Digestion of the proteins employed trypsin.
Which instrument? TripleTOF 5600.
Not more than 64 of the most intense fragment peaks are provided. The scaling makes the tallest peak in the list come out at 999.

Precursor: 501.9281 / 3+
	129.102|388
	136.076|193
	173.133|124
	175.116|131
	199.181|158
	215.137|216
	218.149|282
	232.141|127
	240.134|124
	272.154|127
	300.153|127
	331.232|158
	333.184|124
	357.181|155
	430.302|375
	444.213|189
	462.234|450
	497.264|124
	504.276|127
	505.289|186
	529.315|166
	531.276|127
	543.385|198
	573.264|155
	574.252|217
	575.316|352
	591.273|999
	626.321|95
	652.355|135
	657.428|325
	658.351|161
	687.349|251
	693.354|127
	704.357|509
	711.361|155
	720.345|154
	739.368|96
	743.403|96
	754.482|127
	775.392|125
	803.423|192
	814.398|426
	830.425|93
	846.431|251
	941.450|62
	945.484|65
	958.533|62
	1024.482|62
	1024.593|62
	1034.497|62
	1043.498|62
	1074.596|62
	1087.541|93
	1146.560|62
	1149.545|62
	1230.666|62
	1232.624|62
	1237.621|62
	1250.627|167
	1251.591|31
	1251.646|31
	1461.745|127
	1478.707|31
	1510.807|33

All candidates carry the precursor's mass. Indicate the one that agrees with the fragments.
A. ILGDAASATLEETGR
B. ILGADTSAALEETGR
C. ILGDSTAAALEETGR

Choice B, ILGADTSAALEETGR.

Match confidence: high, 99%
Interpreted peaks: 175.116 is y1; 199.181 is a2; 232.141 is y2; 333.184 is y3; 444.213 is y4-H2O; 462.234 is y4; 573.264 is y5-H2O; 574.252 is y5-NH3; 591.273 is y5; 658.351 is b7; 704.357 is y6; 711.361 is b8-H2O; 775.392 is y7; 846.431 is y8; 1034.497 is y10; 1149.545 is y11